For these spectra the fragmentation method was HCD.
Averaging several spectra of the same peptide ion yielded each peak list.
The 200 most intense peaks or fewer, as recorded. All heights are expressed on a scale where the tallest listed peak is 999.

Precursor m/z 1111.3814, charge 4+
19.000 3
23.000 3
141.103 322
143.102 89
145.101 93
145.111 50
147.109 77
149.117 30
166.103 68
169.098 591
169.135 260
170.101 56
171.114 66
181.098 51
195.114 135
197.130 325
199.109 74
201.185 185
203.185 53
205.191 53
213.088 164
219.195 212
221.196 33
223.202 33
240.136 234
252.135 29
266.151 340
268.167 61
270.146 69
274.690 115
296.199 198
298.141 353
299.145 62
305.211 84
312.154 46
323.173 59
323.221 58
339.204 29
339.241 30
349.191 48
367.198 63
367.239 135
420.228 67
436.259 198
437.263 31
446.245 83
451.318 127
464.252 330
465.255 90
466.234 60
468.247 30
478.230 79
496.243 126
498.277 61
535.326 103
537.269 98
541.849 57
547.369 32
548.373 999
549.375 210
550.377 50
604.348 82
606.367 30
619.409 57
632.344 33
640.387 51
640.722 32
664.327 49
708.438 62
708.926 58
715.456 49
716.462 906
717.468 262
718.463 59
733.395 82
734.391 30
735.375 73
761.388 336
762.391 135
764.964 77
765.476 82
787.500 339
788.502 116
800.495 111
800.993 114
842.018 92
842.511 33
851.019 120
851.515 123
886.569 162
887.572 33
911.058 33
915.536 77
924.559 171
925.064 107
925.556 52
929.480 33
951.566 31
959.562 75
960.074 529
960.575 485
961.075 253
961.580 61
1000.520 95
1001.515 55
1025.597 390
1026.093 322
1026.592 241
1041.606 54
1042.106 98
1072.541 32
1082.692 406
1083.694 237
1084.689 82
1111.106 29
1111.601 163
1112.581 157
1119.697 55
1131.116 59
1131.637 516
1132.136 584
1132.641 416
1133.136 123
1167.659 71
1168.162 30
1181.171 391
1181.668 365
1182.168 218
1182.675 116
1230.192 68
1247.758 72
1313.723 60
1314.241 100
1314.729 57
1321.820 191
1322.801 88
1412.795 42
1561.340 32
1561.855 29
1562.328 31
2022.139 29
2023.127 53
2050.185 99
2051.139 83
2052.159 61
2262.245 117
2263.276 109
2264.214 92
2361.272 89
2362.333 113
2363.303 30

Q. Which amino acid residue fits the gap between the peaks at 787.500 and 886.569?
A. It works out to 99.069, which fits valine (V) (residue mass 99.068).

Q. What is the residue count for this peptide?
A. 35 residues in total.

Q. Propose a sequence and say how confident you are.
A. (itraq8)-K(itraq8)RPEQPALATFAMPDVPPAPTPAEPAAPVVAPAPK(itraq8)
Assignment confidence: 99%
Close rivals: nothing close

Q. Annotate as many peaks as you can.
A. 141.103 = int PA-CO; 169.098 = int PA; 169.135 = int VP-CO; 170.101 = int PA 13C; 171.114 = int VA; 181.098 = int PT-H2O; 195.114 = int PP; 197.130 = int VP; 199.109 = int PT; 213.088 = int PD; 240.136 = int PAA; 252.135 = int APT-H2O; 266.151 = int PPA; 268.167 = int APV; 270.146 = int APT; 274.690 = y2++; 296.199 = int PVV; 298.141 = int PAE; 299.145 = int PAE 13C; 305.211 = whole tag; 312.154 = int PDV; 339.204 = int AAPV; 367.198 = int PAPT; 367.239 = int APVV; 436.259 = int PAAPV; 437.263 = int PAAPV 13C; 451.318 = y1; 464.252 = int PPAPT; 465.255 = int PPAPT 13C; 466.234 = int PAEPA; 496.243 = int PTPAE; 535.326 = int PAAPVV; 537.269 = int PAEPAA; 541.849 = y8++; 548.373 = y2; 549.375 = y2 13C; 550.377 = y2 13C2; 619.409 = y3; 640.387 = b12+++; 640.722 = b12+++ 13C; 708.438 = b7++; 716.462 = y4; 717.468 = y4 13C; 718.463 = y4 13C2; 764.964 = b8++; 765.476 = b8++ 13C; 787.500 = y5; 788.502 = y5 13C; 800.495 = b9++; 800.993 = b9++ 13C; 842.018 = b10-H2O++; 842.511 = b10-H2O++ 13C; 851.019 = b10++; 851.515 = b10++ 13C; 886.569 = y6; 887.572 = y6 13C; 915.536 = b11-H2O++; 924.559 = b11++; 925.064 = b11++ 13C; 925.556 = b11++ 13C2; 951.566 = b12-NH3++; 960.074 = b12++; 960.575 = b12++ 13C; 961.075 = b12++ 13C2; 961.580 = b12++ 13C3; 1025.597 = b13++; 1026.093 = b13++ 13C; 1026.592 = b13++ 13C2; 1041.606 = y19++; 1042.106 = y19++ 13C; 1082.692 = y8; 1083.694 = y8 13C; 1084.689 = y8 13C2; 1119.697 = b4; 1131.637 = b15++; 1132.136 = b15++ 13C; 1132.641 = b15++ 13C2; 1133.136 = b15++ 13C3; 1181.171 = b16++; 1181.668 = b16++ 13C; 1182.168 = b16++ 13C2; 1182.675 = b16++ 13C3; 1247.758 = b5; 1313.723 = b19++; 1314.241 = b19++ 13C; 1314.729 = b19++ 13C2; 1321.820 = y11; 1322.801 = y11 13C; 1412.795 = b21++; 1561.340 = b24++; 1561.855 = b24++ 13C; 2050.185 = b13; 2262.245 = b15; 2263.276 = b15 13C

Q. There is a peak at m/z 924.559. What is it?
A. m/z 924.559, ion b11++, the first 11 residues (KRPEQPALATF), charge 2+.

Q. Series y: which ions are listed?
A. y1, y2, y3, y4, y5, y6, y8, y11 and y19.